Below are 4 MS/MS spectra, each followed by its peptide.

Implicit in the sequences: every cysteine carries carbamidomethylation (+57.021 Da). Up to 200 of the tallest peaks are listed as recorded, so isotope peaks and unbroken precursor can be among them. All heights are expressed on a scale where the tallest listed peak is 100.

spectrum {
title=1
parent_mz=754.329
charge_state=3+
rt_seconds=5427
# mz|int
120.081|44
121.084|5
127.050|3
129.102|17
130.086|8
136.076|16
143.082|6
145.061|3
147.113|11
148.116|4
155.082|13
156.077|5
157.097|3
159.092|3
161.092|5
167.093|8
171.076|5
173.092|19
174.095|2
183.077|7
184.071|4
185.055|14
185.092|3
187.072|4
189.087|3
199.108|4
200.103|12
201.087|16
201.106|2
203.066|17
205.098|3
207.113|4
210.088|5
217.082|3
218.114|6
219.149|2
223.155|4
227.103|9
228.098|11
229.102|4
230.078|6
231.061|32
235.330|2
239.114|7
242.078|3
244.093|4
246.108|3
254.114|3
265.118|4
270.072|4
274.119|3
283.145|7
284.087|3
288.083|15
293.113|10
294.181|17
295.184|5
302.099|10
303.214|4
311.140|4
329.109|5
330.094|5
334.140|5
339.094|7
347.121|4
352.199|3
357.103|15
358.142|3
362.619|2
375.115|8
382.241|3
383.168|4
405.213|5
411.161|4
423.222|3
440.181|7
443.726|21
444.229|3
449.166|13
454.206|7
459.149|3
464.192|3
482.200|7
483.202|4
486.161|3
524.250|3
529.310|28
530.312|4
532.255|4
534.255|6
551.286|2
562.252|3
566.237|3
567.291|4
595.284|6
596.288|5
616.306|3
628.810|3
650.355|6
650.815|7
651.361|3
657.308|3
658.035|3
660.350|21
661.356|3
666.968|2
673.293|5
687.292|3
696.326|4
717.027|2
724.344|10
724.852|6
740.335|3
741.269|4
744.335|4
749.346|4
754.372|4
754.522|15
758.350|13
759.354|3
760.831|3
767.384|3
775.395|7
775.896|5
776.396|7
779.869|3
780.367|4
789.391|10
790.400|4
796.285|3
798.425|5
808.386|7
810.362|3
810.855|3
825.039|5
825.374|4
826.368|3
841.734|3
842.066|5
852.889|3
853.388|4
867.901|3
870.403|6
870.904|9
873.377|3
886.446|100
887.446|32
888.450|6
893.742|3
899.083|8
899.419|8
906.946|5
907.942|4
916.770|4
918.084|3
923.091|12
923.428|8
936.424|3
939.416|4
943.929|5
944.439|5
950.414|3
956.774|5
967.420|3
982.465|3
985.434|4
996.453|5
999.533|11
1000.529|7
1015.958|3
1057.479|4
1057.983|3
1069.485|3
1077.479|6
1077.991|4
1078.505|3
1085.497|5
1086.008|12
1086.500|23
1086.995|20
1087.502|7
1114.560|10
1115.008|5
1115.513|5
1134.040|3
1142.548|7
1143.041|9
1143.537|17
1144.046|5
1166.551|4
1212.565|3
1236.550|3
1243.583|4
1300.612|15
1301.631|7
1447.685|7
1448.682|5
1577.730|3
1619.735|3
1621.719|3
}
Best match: DDGSFYEFGEDIPEMPERK (99%)
Formula: C99H141N23O36S; Species: Trichoplusia ni
Peak assignments: y1 at 147.113; y2 at 303.214; y4 at 529.310; y5 at 660.350; y6 at 789.391; y7 at 886.446; y7++ at 443.726; y8 at 999.533; y9 at 1114.560; y10 at 1243.583; y11 at 1300.612; y11++ at 650.815; y12 at 1447.685; y12++ at 724.344; y14++ at 870.403; y15++ at 943.929; y17++ at 1015.958; b2 at 231.061; b3 at 288.083; b4 at 375.115; y1-H2O at 129.102; y1-NH3 at 130.086; y13-H2O++ at 779.869; b3-H2O at 270.072; b4-H2O at 357.103; b7-H2O at 796.285; a2 at 203.066; a4 at 347.121; int(GS-H2O) at 127.050; int(GS) at 145.061; int(GE) at 187.072; int(PE-CO) at 199.108; int(MP-CO) at 201.106; int(FG) at 205.098; int(PE) at 227.103; int(MP) at 229.102; int(YE-CO) at 265.118; int(FY-CO) at 283.145; int(GED-H2O) at 284.087; int(YE) at 293.113; int(GED) at 302.099; int(FY) at 311.140; int(EFG) at 334.140; int(PEM) at 358.142; int(FYE) at 440.181; int(FGED) at 449.166; int(PEMPER) at 740.335; imm(F) at 120.081; imm(Y) at 136.076; imm(F) isotope at 121.084; y7++ isotope at 444.229; y4 isotope at 530.312; y5 isotope at 661.356; y12++ isotope at 724.852; y13-H2O++ isotope at 780.367; y6 isotope at 790.400; y14++ isotope at 870.904; y7 isotope at 887.446; y7 2nd isotope at 888.450; y8 isotope at 1000.529; y12 isotope at 1448.682

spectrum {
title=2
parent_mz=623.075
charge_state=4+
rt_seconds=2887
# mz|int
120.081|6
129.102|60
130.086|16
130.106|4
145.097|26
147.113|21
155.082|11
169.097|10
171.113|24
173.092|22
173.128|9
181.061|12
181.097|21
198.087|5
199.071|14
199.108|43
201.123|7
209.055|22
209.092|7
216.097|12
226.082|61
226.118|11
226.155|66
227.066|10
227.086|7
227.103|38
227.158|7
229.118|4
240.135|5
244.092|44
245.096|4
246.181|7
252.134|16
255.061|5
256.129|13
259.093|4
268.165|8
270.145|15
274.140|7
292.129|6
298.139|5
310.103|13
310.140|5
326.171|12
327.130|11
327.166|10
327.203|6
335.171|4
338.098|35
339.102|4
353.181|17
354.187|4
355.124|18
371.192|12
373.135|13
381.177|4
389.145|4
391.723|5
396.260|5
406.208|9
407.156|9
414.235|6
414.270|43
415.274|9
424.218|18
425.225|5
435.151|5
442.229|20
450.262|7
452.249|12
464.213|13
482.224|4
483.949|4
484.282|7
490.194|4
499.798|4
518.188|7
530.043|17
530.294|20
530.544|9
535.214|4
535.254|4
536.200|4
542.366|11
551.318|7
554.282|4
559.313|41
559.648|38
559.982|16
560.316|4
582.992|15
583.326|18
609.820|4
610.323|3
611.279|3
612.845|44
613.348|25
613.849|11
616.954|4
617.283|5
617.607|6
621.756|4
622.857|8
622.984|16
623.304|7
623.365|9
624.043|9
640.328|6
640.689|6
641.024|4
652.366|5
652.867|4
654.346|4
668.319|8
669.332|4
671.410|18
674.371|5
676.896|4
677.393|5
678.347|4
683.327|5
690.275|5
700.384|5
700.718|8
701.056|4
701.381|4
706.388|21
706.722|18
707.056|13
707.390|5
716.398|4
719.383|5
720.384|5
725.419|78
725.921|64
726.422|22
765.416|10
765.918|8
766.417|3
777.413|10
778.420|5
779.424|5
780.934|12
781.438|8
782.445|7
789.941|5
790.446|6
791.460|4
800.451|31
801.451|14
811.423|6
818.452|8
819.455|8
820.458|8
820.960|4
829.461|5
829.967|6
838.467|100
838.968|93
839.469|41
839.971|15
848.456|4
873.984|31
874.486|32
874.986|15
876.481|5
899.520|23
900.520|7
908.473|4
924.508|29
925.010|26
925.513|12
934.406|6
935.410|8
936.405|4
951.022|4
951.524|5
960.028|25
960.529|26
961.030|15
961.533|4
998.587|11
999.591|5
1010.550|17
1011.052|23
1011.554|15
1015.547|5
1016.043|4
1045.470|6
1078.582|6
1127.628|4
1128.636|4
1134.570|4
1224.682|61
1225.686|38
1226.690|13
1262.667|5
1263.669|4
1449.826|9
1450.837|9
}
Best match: ENEPTATAPEPKPEVVEEKPAVK (99%)
Formula: C109H177N27O39; Species: Trichoplusia ni
Peak assignments: y1 at 147.113; y2 at 246.181; y4 at 414.270; y5 at 542.366; y6 at 671.410; y7 at 800.451; y8 at 899.520; y8++ at 450.262; y9 at 998.587; y9++ at 499.798; y10 at 1127.628; y11 at 1224.682; y11++ at 612.845; y12++ at 676.896; y13 at 1449.826; y13++ at 725.419; y13+++ at 483.949; y14++ at 789.941; y15++ at 838.467; y15+++ at 559.313; y16++ at 873.984; y16+++ at 582.992; y17++ at 924.508; y18++ at 960.028; y19++ at 1010.550; y20+++ at 706.388; y20++++ at 530.043; b2 at 244.092; b3 at 373.135; y1-H2O at 129.102; y1-NH3 at 130.086; y4-H2O at 396.260; y6-H2O++ at 327.203; y7-H2O++ at 391.723; y14-H2O++ at 780.934; y15-H2O++ at 829.461; y18-H2O++ at 951.022; b2-H2O at 226.082; b2-NH3 at 227.066; b3-H2O at 355.124; a2 at 216.097; int(TA-CO) at 145.097; int(TA-H2O) at 155.082; int(AP) at 169.097; int(AV) at 171.113; int(TA) at 173.092; int(PT-H2O) at 181.097; int(PT) at 199.108; int(EV-CO) at 201.123; int(EP-H2O) at 209.092; int(PK) at 226.155; int(EP) at 227.103; int(EV) at 229.118; int(PTA-H2O) at 252.134; int(TAT-H2O) at 256.129; int(EE) at 259.093; int(PAV) at 268.165; int(PTA) at 270.145; int(TAT) at 274.140; int(APE) at 298.139; int(PEV) at 326.171; int(PTAT) at 371.192; int(PTATA) at 442.229; int(PEPK) at 452.249; int(PKPEV) at 551.318; int(PEVVE) at 554.282; int(PEPKPE) at 678.347; int(PEVVEE) at 683.327; y1-H2O isotope at 130.106; b2 isotope at 245.096; y4 isotope at 415.274; y20++++ isotope at 530.294; y20++++ 2nd isotope at 530.544; y15+++ isotope at 559.648; y15+++ 2nd isotope at 559.982; y15+++ 3rd isotope at 560.316; y16+++ isotope at 583.326; y11++ isotope at 613.348; y11++ 2nd isotope at 613.849; y12++ isotope at 677.393; y20+++ isotope at 706.722; y20+++ 2nd isotope at 707.056; y20+++ 3rd isotope at 707.390; y13++ isotope at 725.921; y13++ 2nd isotope at 726.422; y14-H2O++ isotope at 781.438; y14++ isotope at 790.446; y7 isotope at 801.451; y15-H2O++ isotope at 829.967; y15++ isotope at 838.968; y15++ 2nd isotope at 839.469; y15++ 3rd isotope at 839.971; y16++ isotope at 874.486; y16++ 2nd isotope at 874.986; y8 isotope at 900.520; y17++ isotope at 925.010; y17++ 2nd isotope at 925.513; y18-H2O++ isotope at 951.524; y18++ isotope at 960.529; y18++ 2nd isotope at 961.030; y18++ 3rd isotope at 961.533; y9 isotope at 999.591; y19++ isotope at 1011.052; y19++ 2nd isotope at 1011.554; y10 isotope at 1128.636; y11 isotope at 1225.686; y11 2nd isotope at 1226.690; y13 isotope at 1450.837

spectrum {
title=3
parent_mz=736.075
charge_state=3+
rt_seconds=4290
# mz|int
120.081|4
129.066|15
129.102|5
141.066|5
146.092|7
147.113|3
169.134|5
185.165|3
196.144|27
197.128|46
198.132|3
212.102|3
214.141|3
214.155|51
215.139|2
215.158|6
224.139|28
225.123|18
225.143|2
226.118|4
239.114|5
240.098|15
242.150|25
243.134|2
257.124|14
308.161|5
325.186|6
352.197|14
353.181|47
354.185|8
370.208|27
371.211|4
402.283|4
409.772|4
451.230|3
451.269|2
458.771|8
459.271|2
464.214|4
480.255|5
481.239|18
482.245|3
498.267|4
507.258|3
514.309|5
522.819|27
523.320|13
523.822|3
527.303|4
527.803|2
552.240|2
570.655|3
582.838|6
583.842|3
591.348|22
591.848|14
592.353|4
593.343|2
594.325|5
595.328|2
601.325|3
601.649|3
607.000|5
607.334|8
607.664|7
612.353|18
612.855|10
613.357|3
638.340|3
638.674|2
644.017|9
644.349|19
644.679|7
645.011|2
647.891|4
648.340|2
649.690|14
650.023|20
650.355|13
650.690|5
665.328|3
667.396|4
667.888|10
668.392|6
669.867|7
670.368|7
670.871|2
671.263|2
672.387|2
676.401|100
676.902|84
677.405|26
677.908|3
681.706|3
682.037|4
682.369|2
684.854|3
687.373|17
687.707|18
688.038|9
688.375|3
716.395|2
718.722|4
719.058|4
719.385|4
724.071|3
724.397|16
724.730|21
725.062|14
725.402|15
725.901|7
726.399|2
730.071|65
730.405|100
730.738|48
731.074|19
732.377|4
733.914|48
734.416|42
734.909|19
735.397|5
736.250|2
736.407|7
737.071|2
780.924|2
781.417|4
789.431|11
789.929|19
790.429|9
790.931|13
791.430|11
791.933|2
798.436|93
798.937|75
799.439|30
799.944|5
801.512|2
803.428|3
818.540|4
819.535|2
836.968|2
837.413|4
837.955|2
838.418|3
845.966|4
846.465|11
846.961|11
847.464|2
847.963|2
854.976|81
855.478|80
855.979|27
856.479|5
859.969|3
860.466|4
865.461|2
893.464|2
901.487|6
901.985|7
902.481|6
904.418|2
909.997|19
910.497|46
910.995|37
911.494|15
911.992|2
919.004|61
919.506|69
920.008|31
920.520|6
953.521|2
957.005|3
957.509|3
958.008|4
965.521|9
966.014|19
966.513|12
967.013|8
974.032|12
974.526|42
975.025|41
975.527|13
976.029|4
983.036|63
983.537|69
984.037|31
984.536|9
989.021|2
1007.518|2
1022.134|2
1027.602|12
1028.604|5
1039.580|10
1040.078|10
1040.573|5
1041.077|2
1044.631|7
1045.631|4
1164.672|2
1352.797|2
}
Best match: QLQQLEDGIHPEFLRRVK (99%)
Formula: C98H160N30O28; Species: Trichoplusia ni
Peak assignments: y1 at 147.113; y3 at 402.283; y6 at 818.540; y6++ at 409.772; y8 at 1044.631; y8++ at 522.819; y9++ at 591.348; y10++ at 647.891; y11++ at 676.401; y12++ at 733.914; y13++ at 798.436; y14++ at 854.976; y15++ at 919.004; y16++ at 983.036; y17++ at 1039.580; b2 at 242.150; b3 at 370.208; b4 at 498.267; y1-H2O at 129.102; y6-NH3 at 801.512; y8-NH3 at 1027.602; y8-NH3++ at 514.309; y9-NH3 at 1164.672; y9-NH3++ at 582.838; y11-H2O++ at 667.396; y11-NH3++ at 667.888; y13-H2O++ at 789.431; y13-NH3++ at 789.929; y14-H2O++ at 845.966; y14-NH3++ at 846.465; y15-H2O++ at 909.997; y15-NH3++ at 910.497; y16-H2O++ at 974.032; y16-NH3++ at 974.526; b2-H2O at 224.139; b2-NH3 at 225.123; b3-H2O at 352.197; b3-NH3 at 353.181; b4-H2O at 480.255; b4-NH3 at 481.239; b5-H2O at 593.343; b5-NH3 at 594.325; b7-H2O at 837.413; b9-H2O at 1007.518; a2 at 214.155; p-H2O+++ at 730.071; p-NH3+++ at 730.405; int(LE-CO) at 215.139; int(LE) at 243.134; int(QQ) at 257.124; imm(F) at 120.081; a2 isotope at 215.158; b2-H2O isotope at 225.143; b3-NH3 isotope at 354.185; b3 isotope at 371.211; b4-NH3 isotope at 482.245; y8++ isotope at 523.320; y8++ 2nd isotope at 523.822; y9++ isotope at 591.848; y9++ 2nd isotope at 592.353; b5-NH3 isotope at 595.328; y11-NH3++ isotope at 668.392; y11++ isotope at 676.902; y11++ 2nd isotope at 677.405; y11++ 3rd isotope at 677.908; p-NH3+++ isotope at 730.738; p-NH3+++ 2nd isotope at 731.074; y12++ isotope at 734.416; y13-NH3++ isotope at 790.429; y13-NH3++ 2nd isotope at 790.931; y13-NH3++ 3rd isotope at 791.430; y13++ isotope at 798.937; y13++ 2nd isotope at 799.439; y13++ 3rd isotope at 799.944; b7-H2O isotope at 838.418; y14-NH3++ isotope at 846.961; y14-NH3++ 2nd isotope at 847.464; y14-NH3++ 3rd isotope at 847.963; y14++ isotope at 855.478; y14++ 2nd isotope at 855.979; y14++ 3rd isotope at 856.479; y15-NH3++ isotope at 910.995; y15-NH3++ 2nd isotope at 911.494; y15-NH3++ 3rd isotope at 911.992; y15++ isotope at 919.506; y15++ 2nd isotope at 920.008; y16-NH3++ isotope at 975.025; y16-NH3++ 2nd isotope at 975.527; y16-NH3++ 3rd isotope at 976.029; y16++ isotope at 983.537; y16++ 2nd isotope at 984.037; y16++ 3rd isotope at 984.536; y8-NH3 isotope at 1028.604; y17++ isotope at 1040.078; y17++ 2nd isotope at 1040.573; y17++ 3rd isotope at 1041.077; y8 isotope at 1045.631

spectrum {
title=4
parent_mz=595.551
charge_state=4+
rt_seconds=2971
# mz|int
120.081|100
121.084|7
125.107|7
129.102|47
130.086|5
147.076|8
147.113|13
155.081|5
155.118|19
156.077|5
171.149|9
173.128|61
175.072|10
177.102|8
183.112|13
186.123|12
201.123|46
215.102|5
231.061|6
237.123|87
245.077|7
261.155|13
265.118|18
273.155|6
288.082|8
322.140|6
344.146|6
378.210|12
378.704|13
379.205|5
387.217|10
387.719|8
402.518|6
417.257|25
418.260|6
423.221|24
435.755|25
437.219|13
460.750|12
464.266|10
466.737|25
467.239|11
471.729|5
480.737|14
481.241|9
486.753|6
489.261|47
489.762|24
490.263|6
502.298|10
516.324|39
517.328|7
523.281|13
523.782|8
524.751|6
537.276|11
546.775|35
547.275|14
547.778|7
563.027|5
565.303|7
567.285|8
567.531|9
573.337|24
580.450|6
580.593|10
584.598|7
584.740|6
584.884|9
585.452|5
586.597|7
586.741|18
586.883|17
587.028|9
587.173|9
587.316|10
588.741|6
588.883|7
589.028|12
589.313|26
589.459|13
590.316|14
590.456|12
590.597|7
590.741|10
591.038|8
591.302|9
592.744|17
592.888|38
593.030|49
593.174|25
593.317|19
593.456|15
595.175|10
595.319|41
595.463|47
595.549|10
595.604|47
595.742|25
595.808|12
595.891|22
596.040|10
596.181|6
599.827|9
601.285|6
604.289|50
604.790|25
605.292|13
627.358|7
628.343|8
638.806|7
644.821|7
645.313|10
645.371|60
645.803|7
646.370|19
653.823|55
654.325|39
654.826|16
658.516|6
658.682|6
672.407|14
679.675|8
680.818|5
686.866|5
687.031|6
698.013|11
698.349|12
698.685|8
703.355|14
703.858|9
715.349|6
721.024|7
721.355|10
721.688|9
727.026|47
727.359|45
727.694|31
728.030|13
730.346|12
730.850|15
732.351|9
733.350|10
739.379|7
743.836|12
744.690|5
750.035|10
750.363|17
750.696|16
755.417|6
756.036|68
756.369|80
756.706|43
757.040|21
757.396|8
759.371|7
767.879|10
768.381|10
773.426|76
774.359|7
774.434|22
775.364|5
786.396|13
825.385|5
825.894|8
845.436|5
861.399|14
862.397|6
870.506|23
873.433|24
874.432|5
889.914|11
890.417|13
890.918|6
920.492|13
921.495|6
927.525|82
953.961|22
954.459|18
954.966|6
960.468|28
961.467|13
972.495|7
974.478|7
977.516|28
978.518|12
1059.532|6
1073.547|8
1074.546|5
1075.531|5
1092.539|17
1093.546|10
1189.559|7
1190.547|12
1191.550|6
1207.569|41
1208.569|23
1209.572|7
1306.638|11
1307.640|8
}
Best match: LSSGKKEDEVVDDGFQEVRNK (99%)
Formula: C100H163N29O38; Species: Trichoplusia ni
Peak assignments: y1 at 147.113; y2 at 261.155; y3 at 417.257; y4 at 516.324; y5 at 645.371; y6 at 773.426; y6++ at 387.217; y7 at 920.492; y7++ at 460.750; y8 at 977.516; y8++ at 489.261; y9 at 1092.539; y9++ at 546.775; y10 at 1207.569; y10++ at 604.289; y11 at 1306.638; y11++ at 653.823; y12++ at 703.355; y13++ at 767.879; y14++ at 825.385; y15++ at 889.914; y16++ at 953.961; y18+++ at 698.013; y19+++ at 727.026; y20+++ at 756.036; b2 at 201.123; b8 at 845.436; b8++ at 423.221; b9 at 974.478; b10 at 1073.547; b10++ at 537.276; b14++ at 730.346; y1-H2O at 129.102; y1-NH3 at 130.086; y5-H2O at 627.358; y5-NH3 at 628.343; y6-H2O at 755.417; y6-H2O++ at 378.210; y6-NH3++ at 378.704; y10-H2O at 1189.559; y10-NH3 at 1190.547; y11-H2O++ at 644.821; y11-NH3++ at 645.313; y13-NH3++ at 759.371; b2-H2O at 183.112; a2 at 173.128; p++++ at 595.549; int(SS-CO) at 147.076; int(SS) at 175.072; int(GK) at 186.123; int(VD) at 215.102; int(DD) at 231.061; int(ED) at 245.077; int(SGK) at 273.155; int(DDG) at 288.082; int(DEV) at 344.146; imm(F) at 120.081; imm(F) isotope at 121.084; y6-NH3++ isotope at 379.205; y6++ isotope at 387.719; y3 isotope at 418.260; y8++ isotope at 489.762; y8++ 2nd isotope at 490.263; y4 isotope at 517.328; y9++ isotope at 547.275; y9++ 2nd isotope at 547.778; y10++ isotope at 604.790; y10++ 2nd isotope at 605.292; y5 isotope at 646.370; y11++ isotope at 654.325; y11++ 2nd isotope at 654.826; y18+++ isotope at 698.349; y18+++ 2nd isotope at 698.685; y12++ isotope at 703.858; y19+++ isotope at 727.359; y19+++ 2nd isotope at 727.694; y19+++ 3rd isotope at 728.030; b14++ isotope at 730.850; y20+++ isotope at 756.369; y20+++ 2nd isotope at 756.706; y20+++ 3rd isotope at 757.040; y13++ isotope at 768.381; y6 isotope at 774.434; y15++ isotope at 890.417; y15++ 2nd isotope at 890.918; y7 isotope at 921.495; y16++ isotope at 954.459; y16++ 2nd isotope at 954.966; y8 isotope at 978.518; b10 isotope at 1074.546; y9 isotope at 1093.546; y10-NH3 isotope at 1191.550; y10 isotope at 1208.569; y10 2nd isotope at 1209.572; y11 isotope at 1307.640

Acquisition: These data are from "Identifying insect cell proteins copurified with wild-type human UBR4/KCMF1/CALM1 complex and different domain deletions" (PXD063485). The origin of the sample is Trichoplusia ni. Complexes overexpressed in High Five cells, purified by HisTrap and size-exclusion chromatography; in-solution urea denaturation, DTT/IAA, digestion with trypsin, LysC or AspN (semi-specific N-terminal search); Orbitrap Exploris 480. Sample details: strain: High Five cells; material: purified recombinant human UBR4/KCMF1/CALM1 complex with copurified insect proteins; extract: HisTrap affinity and size-exclusion purification. Proteolysis was carried out with trypsin. Instrument used: Orbitrap Exploris 480. Fragmentation used: HCD.